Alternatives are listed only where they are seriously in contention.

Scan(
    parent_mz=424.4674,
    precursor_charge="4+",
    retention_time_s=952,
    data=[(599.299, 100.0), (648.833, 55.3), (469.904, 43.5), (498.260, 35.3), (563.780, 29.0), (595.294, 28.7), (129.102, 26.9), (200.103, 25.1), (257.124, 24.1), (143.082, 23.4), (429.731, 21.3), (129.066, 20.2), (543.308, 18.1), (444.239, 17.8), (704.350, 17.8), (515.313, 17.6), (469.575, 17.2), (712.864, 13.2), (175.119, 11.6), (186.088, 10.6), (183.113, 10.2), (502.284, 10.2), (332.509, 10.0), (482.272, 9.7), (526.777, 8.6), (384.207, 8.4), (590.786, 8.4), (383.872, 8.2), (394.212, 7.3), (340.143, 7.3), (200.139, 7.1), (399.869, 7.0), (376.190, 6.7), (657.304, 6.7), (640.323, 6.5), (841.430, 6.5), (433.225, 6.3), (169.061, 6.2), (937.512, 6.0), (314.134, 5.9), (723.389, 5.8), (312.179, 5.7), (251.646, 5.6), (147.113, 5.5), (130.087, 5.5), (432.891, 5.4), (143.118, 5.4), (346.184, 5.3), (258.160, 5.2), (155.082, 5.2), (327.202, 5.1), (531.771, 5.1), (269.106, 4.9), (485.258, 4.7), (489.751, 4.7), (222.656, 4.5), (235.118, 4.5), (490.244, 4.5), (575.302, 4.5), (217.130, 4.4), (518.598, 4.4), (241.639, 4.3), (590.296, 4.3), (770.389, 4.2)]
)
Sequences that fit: {"AAGAQVAMHAIGDRGNR": 0.99}
Elemental formula: C68H115N27O22S
Calculated mass: 1693.8431 Da
Matched intensity: 58%
Cleavages seen: 13 of 16
Protein's organism: Caulobacter vibrioides
Observed mass: 1693.840 Da
Fragment annotation: 175.12: y1 +R, 346.18: y3 +GN, 502.28: y4 +R, 251.65: y4²⁺, 394.21: y7²⁺ +IGD, 429.73: y8²⁺ +A, 332.51: y9³⁺ +H, 563.78: y10²⁺ +M, 376.19: y10³⁺, 599.30: y11²⁺ +A, 399.87: y11³⁺, 648.83: y12²⁺ +V, 432.89: y12³⁺, 712.86: y13²⁺ +Q, 143.08: b2 +AA, 200.10: b3 +G, 469.58: b15³⁺, 485.26: y4-NH3, 657.30: y6-NH3, 770.39: y7-NH3, 841.43: y8-NH3, 489.75: y9-NH3²⁺, 590.30: y11-H2O²⁺, 590.79: y11-NH3²⁺, 640.32: y12-NH3²⁺, 704.35: y13-NH3²⁺, 129.07: internal AG, 257.12: internal GAQ, 269.11: internal MH, 340.14: internal AMH, 433.23: y12³⁺ 13C
Further peaks fit a co-eluting peptide: MRVGVPSEIKPGEHR [z=4] - 312.18: y2, 444.24: b4, 543.31: b5, 595.29: y5, 723.39: y6

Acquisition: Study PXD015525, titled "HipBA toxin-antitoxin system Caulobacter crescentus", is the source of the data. Organism: Caulobacter vibrioides NA1000. Experimental condition: strain: NA1000; material: cells; genotype: wild type; time: exponential phase; medium: PYE; extract: SCX fraction, IMAC phosphopeptide enrichment. Peptides were produced with trypsin as the protease. Spectra were recorded on Q Exactive using HCD fragmentation.